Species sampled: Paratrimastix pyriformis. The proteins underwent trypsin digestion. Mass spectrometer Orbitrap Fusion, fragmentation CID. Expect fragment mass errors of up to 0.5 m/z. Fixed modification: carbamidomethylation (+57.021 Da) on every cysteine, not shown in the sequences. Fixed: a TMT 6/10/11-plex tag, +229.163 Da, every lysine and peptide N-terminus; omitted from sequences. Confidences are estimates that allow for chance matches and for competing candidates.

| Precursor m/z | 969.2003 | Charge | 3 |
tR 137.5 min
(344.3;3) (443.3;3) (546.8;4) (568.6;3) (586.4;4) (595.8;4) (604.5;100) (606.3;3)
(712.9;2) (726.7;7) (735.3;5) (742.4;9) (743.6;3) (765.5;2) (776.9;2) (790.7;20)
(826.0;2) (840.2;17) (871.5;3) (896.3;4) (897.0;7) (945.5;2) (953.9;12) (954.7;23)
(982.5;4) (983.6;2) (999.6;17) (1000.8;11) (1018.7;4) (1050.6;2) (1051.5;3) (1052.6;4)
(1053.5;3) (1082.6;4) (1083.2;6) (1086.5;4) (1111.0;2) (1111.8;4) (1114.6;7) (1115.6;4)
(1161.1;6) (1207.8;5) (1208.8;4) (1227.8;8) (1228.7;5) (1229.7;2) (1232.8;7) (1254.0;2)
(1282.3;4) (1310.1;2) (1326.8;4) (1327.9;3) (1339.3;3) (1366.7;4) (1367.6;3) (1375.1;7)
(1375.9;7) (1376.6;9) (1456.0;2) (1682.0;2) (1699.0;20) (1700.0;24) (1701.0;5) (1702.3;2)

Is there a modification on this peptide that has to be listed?
No, there is none to report.

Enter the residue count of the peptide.
The peptide is 21 residues long.

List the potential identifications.
NVYEKDPFQVLDQEGVGQLIR
Assignment confidence: very high

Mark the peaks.
344.3 b1, 443.3 b2, 546.8 b5²⁺, 586.4 y5, 604.5 b6²⁺, 606.3 b3, 735.3 b4, 742.4 y7, 743.6 y7 M+1, 790.7 b9²⁺, 840.2 b10²⁺, 871.5 y8, 953.9 b12²⁺, 982.5 y9-NH3, 983.6 y9-NH3 M+1, 999.6 y9, 1082.6 b14²⁺, 1114.6 y10, 1115.6 y10 M+1, 1207.8 b6, 1208.8 b6 M+1, 1227.8 y11, 1228.7 y11 M+1, 1326.8 y12, 1327.9 y12 M+1, 1699.0 y15, 1700.0 y15 M+1

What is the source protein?
Pyruvate, phosphate dikinase (PPDK, A0SNX6), residues 789 to 809.

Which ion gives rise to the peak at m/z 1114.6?
m/z 1114.6 is due to y10, that is, the last 10 residues (DQEGVGQLIR), charge 1+.

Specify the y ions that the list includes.
y5, y7, y8, y9, y10, y11, y12 and y15.

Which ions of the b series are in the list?
b1, b2, b3, b4, b5, b6, b9, b10, b12 and b14.